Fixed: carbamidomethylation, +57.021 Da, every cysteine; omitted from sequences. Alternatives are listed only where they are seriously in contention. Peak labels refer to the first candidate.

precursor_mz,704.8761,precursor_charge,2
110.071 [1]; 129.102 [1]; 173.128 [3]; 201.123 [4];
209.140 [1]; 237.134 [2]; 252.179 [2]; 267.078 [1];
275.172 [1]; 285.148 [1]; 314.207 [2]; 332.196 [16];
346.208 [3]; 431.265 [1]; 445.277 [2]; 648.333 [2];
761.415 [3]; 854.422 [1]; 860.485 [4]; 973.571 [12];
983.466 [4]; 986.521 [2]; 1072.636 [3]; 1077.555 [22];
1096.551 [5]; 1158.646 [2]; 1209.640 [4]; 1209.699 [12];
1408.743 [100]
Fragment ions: y2 332.196, y8 986.521, y10 1209.640, b11 1077.555, prec 1408.743
Best candidate: GAAGR(+10)PLELSDFR(+10), tentative

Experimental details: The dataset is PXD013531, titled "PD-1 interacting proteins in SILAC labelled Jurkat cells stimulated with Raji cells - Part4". Taxon: Homo sapiens. Experimental condition: strain: Jurkat T cells with heavy-labelled Raji B cells; material: PD-1-OST affinity-purified complexes from cell lysate; extract: Strep-Tactin affinity purification. Protease used: trypsin. MS instrument: Orbitrap Fusion Lumos. Where isotope peaks gave a fragment's charge, it was converted to its singly charged m/z.